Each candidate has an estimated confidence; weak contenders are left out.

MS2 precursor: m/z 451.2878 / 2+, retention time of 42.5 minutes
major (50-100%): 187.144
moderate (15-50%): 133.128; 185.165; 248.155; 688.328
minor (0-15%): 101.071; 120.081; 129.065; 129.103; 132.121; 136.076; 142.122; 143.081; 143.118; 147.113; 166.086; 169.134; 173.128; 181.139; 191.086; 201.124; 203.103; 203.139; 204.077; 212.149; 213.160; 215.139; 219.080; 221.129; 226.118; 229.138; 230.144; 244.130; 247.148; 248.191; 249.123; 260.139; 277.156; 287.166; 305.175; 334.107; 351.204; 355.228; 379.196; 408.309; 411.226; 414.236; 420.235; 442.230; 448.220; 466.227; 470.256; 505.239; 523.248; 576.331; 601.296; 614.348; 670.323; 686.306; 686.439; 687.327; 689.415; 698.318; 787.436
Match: VLLGVGDPK(+4)
Assignment confidence: uncertain
Competing matches: VILEKATK (outside chance)
More than one peptide fits the precursor and some of the fragments.
Measured neutral mass: 900.561 Da
Annotated peaks for the leading candidate: 133.128 -> y1-H2O | 185.165 -> a2 | 213.160 -> b2 | 248.191 -> y2 | 420.235 -> y4 | 576.331 -> y6 | 689.415 -> y7

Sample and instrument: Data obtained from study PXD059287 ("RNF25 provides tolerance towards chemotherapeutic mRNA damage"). The sample was prepared from Homo sapiens. Sample conditions: strain: HAP1; material: cells; dose: 5 µM; time: 4 hours; extract: diGly (ubiquitin remnant) peptide enrichment. The proteins had been digested by trypsin. The instrument was Q Exactive Plus, and the fragmentation method was HCD.